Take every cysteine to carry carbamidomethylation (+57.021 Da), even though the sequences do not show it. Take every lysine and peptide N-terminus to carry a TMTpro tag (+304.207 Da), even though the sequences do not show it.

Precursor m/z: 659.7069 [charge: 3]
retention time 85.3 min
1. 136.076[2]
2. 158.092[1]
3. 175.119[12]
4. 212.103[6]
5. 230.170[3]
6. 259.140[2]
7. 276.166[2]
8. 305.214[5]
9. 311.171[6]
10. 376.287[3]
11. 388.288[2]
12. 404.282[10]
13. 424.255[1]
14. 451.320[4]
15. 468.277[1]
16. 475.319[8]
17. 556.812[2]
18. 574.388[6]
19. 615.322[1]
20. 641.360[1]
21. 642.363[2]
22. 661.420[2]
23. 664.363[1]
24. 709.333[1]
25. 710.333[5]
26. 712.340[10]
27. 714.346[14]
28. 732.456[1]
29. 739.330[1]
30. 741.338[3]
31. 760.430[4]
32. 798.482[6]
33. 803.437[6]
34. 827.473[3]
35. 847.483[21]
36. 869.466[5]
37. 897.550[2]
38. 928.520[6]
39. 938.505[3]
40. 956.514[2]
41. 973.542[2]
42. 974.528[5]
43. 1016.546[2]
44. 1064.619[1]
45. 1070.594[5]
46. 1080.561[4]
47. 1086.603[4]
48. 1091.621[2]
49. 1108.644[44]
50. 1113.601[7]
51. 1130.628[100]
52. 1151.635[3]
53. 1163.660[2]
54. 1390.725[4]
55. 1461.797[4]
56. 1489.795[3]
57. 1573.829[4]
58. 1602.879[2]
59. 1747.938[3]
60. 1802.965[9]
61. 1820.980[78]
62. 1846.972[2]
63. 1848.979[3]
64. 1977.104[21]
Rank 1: VAVSADPNVPNVIVTR, carrying a sodium ion in place of a proton (+21.982 Da) at an undetermined site
Conf.: fairly confident
Protein match: Rho GDP-dissociation inhibitor 1 (Arhgdia, Q99PT1)
Protein positions: 59-74
Identified fragments: 175.12 = y1 +R, 276.17 = y2 +T, 798.48 = y7, 897.55 = y8 +V, 1108.64 = y10 +PN, 1573.83 = y15, 404.28 = b1 +V, 475.32 = b2 +A, 574.39 = b3 +V, 661.42 = b4 +S, 732.46 = b5 +A, 869.47 = b6 +D(na), 1080.56 = b8 +PN, 1390.73 = b11 +VPN, 1489.80 = b12 +V, 1602.88 = b13 +I, 158.09 = y1-NH3, 259.14 = y2-NH3, 1091.62 = y10-NH3, 376.29 = a1, 1461.80 = a12, 1977.10 = prec, 311.17 = int PNV, 424.26 = int PNVI, 305.21 = intact tag

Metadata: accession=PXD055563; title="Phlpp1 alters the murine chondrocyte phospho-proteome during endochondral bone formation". Sample from Mus musculus. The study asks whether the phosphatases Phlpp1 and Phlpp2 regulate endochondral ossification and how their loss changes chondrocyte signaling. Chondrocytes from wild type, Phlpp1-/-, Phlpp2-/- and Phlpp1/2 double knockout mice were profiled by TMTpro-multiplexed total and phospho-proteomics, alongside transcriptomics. Experimental condition: material: chondrocytes; extract: total protein (unenriched); fraction: 04. Digestion was done with trypsin. Measured on Orbitrap Fusion Lumos.